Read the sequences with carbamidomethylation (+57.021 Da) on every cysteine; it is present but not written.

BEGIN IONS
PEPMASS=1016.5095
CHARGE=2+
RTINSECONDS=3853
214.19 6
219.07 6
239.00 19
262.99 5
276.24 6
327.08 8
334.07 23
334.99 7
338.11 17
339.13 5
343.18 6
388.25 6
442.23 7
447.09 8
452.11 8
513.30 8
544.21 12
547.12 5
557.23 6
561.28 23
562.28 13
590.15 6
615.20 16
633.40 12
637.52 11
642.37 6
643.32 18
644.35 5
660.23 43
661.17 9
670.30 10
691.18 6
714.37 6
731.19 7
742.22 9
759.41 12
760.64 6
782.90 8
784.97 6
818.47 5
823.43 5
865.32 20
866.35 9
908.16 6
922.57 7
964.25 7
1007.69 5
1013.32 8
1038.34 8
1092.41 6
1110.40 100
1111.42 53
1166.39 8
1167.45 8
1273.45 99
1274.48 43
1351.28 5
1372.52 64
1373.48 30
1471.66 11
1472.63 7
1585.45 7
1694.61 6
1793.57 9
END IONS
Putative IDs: {"AFDLNVVYPENHAATTAAK": "99%"}
Molecular formula: C91H138N24O29
Error: -0.8 ppm
Cleavages seen: 9 of 18
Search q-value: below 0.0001
Protein: R-phenyllactate dehydratase, medium subunit (fldB, D6GTN5)
Protein positions: 62-80
Species: Filifactor alocis
Residues the ladder does not order: A1-F2, E10-H12, A13-K19
Matched peaks:
ion	m/z
b2	219.07
b3	334.07
b4	447.09
b5-NH3 or y6-H2O	544.21
b5	561.28
y7-H2O	615.20
y7	633.40
y12 2+	637.52
b6-H2O	642.37
b6-NH3	643.32
b6-NH3 13C	644.35
b6	660.23
b6 13C	661.17
a7	731.19
b7-NH3	742.22
b7	759.41
b8	922.57
y10	1013.32
y11-H2O	1092.41
y11	1110.40
y11 13C	1111.42
y12	1273.45
y12 13C	1274.48
y13	1372.52
y13 13C	1373.48
y14	1471.66
y14 13C	1472.63

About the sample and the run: organism=Filifactor alocis. The peptides result from digestion with trypsin. Instrument: Orbitrap Fusion, HCD. Expect fragment mass errors of up to 0.5 m/z.